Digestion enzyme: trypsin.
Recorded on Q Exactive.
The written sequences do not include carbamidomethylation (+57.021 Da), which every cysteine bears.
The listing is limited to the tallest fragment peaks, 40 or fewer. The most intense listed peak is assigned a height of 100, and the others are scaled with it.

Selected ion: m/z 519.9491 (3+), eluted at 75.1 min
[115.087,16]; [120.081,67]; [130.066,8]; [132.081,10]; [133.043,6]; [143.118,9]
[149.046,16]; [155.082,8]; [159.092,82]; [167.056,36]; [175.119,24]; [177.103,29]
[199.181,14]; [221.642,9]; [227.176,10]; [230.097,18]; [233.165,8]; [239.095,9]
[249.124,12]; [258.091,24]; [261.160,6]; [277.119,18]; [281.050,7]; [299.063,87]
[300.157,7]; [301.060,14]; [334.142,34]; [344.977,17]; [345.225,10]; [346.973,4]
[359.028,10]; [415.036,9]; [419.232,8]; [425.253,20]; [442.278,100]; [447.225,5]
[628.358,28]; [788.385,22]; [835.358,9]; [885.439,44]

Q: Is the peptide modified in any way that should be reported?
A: No, there is none to report.

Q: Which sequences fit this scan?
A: ILFEGIPCWPGLR [0.99]

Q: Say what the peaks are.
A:
mz,ion
442.278,y4
159.092,imm. W
120.081,imm. F
885.439,y7
334.142,FEG internal
628.358,y5
175.119,y1
258.091,PC internal
788.385,y6
425.253,y4-NH3
230.097,PC-CO internal
277.119,FE internal
199.181,a2
249.124,FE-CO internal
345.225,y3
227.176,b2
221.642,y4(2+)
155.082,PG internal
233.165,LF-CO internal
300.157,EGI internal
261.160,LF internal
133.043,imm. C(cam)
447.225,LFEG internal

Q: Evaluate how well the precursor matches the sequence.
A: The error is +5.2 ppm relative to the theoretical m/z of 519.9464.